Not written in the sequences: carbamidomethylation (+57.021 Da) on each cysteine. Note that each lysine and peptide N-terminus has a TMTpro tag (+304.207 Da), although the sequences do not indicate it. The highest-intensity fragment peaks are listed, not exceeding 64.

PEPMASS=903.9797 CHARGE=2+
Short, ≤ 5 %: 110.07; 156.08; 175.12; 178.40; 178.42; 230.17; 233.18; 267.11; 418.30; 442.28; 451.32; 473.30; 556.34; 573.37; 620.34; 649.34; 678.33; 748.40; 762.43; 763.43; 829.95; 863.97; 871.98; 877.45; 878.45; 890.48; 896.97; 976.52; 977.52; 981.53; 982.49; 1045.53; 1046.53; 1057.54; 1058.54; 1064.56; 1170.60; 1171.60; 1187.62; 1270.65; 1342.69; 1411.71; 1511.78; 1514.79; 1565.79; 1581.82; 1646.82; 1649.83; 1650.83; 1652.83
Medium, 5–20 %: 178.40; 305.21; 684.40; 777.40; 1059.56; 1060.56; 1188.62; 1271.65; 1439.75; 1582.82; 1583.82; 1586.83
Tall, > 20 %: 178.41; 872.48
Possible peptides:
1) PAM(ox)QPAEIQFAQR 0.80
2) something else 0.20
Observed mass: 1805.945 Da
Peaks accounted for: y1 at 175.12, tag ion at 305.21, b2 at 473.30, b3-64 at 556.34, b3 at 620.34, y5 at 649.34, b4-64 at 684.40, b4 at 748.40, y6 at 762.43, prec-64(2+) at 871.98, b7-64 at 981.53, b7 at 1045.53, b7 iso1 at 1046.53, y9 at 1059.56, y10-17 at 1170.60, y10-17 iso1 at 1171.60, y10 at 1187.62, y11-64 at 1270.65

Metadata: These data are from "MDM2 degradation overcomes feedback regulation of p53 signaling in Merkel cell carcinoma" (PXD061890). The analysed material came from Homo sapiens. Protease used: trypsin. The instrument in this experiment was Orbitrap Fusion Lumos; ions were fragmented by HCD.